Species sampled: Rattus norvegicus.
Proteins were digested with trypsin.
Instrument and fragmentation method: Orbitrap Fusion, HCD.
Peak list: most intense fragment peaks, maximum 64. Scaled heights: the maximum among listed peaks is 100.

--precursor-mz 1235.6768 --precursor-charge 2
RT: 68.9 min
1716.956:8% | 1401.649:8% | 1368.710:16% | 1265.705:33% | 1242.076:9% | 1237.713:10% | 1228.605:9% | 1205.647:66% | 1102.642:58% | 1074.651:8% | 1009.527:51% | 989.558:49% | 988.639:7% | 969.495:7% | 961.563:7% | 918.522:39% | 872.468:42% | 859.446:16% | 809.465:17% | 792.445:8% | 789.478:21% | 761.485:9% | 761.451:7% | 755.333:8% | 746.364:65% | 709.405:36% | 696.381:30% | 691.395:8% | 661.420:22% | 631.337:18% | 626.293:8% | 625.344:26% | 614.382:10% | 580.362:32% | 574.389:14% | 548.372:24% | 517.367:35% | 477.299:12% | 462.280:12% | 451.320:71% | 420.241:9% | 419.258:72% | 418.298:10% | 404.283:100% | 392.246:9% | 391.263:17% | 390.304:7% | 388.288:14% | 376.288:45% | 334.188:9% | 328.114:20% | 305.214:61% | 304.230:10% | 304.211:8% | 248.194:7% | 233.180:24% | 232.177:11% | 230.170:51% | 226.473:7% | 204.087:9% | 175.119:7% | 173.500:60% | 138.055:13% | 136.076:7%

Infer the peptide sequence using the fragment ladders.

Precursor m/z 1235.6768 at 2+ works out to 2469.339 Da neutral mass.

y-ion ladder, read starting at the C-terminus, from H2O plus a proton (19.018):
y1 451.320: +432.302 = K(+304.21)
y2 580.362: +129.042 = E
y3 709.405: +129.043 = E
y4 872.468: +163.063 = Y
y5 1009.527: +137.059 = H
y7 1205.647: +196.120 = a gap, perhaps P + V
y8 1368.710: +163.063 = Y
Final y -> MH+: 1101.64 = a gap (residues unknown)

b ladder, starting at 1.007 for a proton, read from the N-terminus:
b1 404.283: +403.276 = V with the terminal +304.21
b2 517.367: +113.084 = L/I
b3 574.389: +57.022 = G
b4 661.420: +87.031 = S
b5 789.478: +128.058 = Q
b6 918.522: +129.044 = E
b7 989.558: +71.036 = A
b8 1102.642: +113.084 = L/I
b9 1265.705: +163.063 = Y

Partial sequence: [TMTpro]-VLGSQEALY[gap 196.120]HYEEK[TMTpro]. Leu and Ile weigh the same, so both are written L.

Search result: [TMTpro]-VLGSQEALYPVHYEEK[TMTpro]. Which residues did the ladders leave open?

196.120 Da is PV, whose residues add up to 196.121.
Peptide mass: 2469.340 Da (calculated).

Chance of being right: 0.99
Ions assigned:
m/z 136.076: imm(Y)
m/z 305.214: intact tag
m/z 334.188: internal PVH
m/z 376.288: a1
m/z 404.283: b1
m/z 451.320: y1
m/z 517.367: b2
m/z 574.389: b3
m/z 580.362: y2
m/z 626.293: internal PVHYE
m/z 661.420: b4
m/z 691.395: y3-H2O
m/z 709.405: y3
m/z 755.333: internal PVHYEE
m/z 761.485: a5
m/z 789.478: b5
m/z 872.468: y4
m/z 918.522: b6
m/z 961.563: a7
m/z 989.558: b7
m/z 1009.527: y5
m/z 1074.651: a8
m/z 1102.642: b8
m/z 1205.647: y7
m/z 1237.713: a9
m/z 1265.705: b9
m/z 1368.710: y8